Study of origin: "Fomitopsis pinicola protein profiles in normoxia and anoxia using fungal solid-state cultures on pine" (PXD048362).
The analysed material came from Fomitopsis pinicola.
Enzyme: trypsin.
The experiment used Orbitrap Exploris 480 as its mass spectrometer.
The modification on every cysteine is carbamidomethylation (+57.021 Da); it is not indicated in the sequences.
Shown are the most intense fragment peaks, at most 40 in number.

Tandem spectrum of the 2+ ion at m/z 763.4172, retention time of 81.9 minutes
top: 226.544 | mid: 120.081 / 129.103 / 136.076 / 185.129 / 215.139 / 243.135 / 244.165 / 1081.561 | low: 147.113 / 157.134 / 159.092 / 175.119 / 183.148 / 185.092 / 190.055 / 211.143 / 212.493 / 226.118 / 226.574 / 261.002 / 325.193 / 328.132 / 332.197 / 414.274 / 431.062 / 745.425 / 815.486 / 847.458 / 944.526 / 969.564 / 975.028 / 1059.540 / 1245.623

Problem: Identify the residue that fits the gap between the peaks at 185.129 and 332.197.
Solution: The observed gap, 147.068, agrees with the residue mass of phenylalanine (F), 147.068.

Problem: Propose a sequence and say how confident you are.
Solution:
1. LAFLSFSSGTTGLPK | very high

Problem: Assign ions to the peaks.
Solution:
immonium F 120.081
y1-H2O 129.103
y2 244.165
y11 1081.561
b2 185.129
b3 332.197
y9 847.458
a2 157.134
y1 147.113
y4 414.274

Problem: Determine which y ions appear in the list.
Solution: y1, y2, y4, y9 and y11.